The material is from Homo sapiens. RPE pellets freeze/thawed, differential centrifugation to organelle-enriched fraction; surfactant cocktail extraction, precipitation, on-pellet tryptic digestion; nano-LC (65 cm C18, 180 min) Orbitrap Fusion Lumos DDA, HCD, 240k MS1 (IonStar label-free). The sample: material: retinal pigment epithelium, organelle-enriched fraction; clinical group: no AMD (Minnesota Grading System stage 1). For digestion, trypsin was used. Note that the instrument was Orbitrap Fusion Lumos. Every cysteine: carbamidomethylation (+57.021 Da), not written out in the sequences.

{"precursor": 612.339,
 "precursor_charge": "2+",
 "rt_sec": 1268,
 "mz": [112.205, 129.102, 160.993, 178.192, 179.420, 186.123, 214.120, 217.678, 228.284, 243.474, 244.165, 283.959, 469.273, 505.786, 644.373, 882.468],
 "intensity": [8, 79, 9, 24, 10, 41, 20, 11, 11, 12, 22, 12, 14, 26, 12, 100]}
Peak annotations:
  644.373 y_6
  186.123 b_2 +KG
Match: KGAEPPAPLTSR
Assignment confidence: uncertain
Alternative assignments: none close
Precursor neutral mass: 1222.663 Da